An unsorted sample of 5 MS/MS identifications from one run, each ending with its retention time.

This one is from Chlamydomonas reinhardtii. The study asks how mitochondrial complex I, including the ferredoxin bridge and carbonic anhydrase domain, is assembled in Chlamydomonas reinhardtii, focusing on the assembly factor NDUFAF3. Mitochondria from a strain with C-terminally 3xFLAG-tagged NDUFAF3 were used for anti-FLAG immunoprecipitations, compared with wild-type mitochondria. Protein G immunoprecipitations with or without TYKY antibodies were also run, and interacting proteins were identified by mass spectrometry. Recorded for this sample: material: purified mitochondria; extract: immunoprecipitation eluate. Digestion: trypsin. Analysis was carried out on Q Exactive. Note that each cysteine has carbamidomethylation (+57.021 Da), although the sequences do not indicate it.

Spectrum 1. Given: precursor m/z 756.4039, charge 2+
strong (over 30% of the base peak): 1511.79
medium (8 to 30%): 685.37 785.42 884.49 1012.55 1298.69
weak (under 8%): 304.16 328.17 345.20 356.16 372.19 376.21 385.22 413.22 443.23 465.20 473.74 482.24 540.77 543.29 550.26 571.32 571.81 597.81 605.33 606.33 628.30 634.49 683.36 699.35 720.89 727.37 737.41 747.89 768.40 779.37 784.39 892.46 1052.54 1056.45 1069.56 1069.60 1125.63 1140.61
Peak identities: 543.29 (y5), 785.42 (y8 +GGK), 884.49 (y9 +V), 1012.55 (y10 +Q), 1069.56 (y11 +G), 1140.61 (y12 +A), 606.33 (y13²⁺ +A), 1298.69 (y14 +S), 685.37 (y15²⁺ +A), 720.89 (y16²⁺ +A), 372.19 (b5), 443.23 (b6 +A), 628.30 (b8 +GQ), 727.37 (b9 +V), 784.39 (b10 +G), 1125.63 (b13 +GKR), 768.40 (y8-NH3), 1052.54 (y11-NH3), 597.81 (y13-NH3²⁺), 482.24 (b7-H2O), 747.89 (p-NH3²⁺), 1511.79 (p)
Sequences that fit:
1) AAASAAGQVGGKRPEAA	very strong, 99%
RT (min): 10.0

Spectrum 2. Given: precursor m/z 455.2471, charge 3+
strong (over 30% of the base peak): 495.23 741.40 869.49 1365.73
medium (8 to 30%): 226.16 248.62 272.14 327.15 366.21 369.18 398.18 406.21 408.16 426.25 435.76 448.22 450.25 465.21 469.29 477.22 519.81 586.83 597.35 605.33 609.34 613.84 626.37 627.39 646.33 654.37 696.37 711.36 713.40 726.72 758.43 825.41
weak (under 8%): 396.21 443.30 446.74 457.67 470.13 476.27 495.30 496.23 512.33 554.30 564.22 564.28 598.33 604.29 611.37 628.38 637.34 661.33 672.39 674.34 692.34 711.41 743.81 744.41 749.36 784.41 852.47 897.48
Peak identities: 327.15 (y4), 398.18 (y5 +A), 495.23 (y6 +P), 448.22 (y11²⁺), 469.29 (b4), 597.35 (b6 +AG), 654.37 (b7 +G), 741.40 (b8 +S), 869.49 (b9 +K), 692.34 (y8-H2O), 749.36 (y9-H2O), 637.34 (b7-NH3), 852.47 (b9-NH3), 426.25 (b9-H2O²⁺), 626.37 (a7)
Sequences that fit:
1) RAQLAGGSKPAGGGH	very strong, 99%
RT (min): 9.0

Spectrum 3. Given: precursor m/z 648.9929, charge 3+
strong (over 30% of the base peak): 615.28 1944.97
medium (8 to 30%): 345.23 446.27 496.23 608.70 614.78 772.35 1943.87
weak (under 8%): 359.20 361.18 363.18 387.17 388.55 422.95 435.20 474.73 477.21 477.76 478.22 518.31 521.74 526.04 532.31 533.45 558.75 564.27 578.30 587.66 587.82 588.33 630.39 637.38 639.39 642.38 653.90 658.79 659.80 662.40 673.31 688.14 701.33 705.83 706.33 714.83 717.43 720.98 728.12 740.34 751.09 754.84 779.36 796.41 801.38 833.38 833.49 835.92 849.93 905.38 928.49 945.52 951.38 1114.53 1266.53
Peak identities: 345.23 (y3 +GLR), 446.27 (y4 +T), 630.39 (y6 +LA), 717.43 (y7 +S), 945.52 (y9 +LD), 477.21 (b4), 772.35 (b7 +SHA), 435.20 (b8²⁺ +P), 614.78 (b11²⁺ +MLD), 714.83 (b13²⁺ +SL), 578.30 (y11-H2O²⁺), 705.83 (b13-H2O²⁺), 706.33 (b13-NH3²⁺), 1944.97 (p)
Sequences that fit:
1) [Gln->pyro-Glu]-QHLDSHAPMLDSLATGLR	very strong, 99%
RT (min): 60.8

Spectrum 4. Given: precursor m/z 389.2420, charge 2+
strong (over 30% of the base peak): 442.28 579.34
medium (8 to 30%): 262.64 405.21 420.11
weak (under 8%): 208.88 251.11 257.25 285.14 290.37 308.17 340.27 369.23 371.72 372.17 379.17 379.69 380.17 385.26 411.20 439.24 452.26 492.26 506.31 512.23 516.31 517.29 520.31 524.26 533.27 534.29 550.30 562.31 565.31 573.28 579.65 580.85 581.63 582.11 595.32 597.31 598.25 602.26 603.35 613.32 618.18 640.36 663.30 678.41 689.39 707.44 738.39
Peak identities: 385.26 (y3 +LPR), 442.28 (y4 +G), 579.34 (y5 +H), 678.41 (y6 +V), 506.31 (b5), 603.35 (b6 +P), 562.31 (y5-NH3), 308.17 (internal HGL)
Sequences that fit:
1) VVHGLPR	very strong, 99%
RT (min): 11.8

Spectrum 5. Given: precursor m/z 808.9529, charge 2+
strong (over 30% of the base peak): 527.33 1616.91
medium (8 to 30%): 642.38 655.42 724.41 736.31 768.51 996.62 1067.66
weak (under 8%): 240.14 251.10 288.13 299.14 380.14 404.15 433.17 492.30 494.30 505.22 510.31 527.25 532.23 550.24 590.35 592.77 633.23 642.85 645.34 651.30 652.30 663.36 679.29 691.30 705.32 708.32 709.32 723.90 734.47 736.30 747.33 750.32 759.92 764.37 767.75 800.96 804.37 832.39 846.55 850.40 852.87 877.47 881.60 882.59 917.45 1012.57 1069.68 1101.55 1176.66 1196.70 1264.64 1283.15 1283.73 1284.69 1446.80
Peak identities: 527.33 (y5), 655.42 (y6 +K), 768.51 (y7 +L), 881.60 (y8 +L), 996.62 (y9 +D), 1067.66 (y10 +A), 1196.70 (y11 +E), 1283.73 (y12 +S), 642.38 (y12²⁺), 1446.80 (y13 +Y), 723.90 (y13²⁺), 550.24 (b5), 736.31 (b7 +AD), 510.31 (y5-NH3), 590.35 (y11-NH3²⁺), 1616.91 (p), 240.14 (internal PAA), 251.10 (internal YS), 380.14 (internal YSE)
Sequences that fit:
1) VAYSEADLLKPAAIR	very strong, 99%
RT (min): 46.1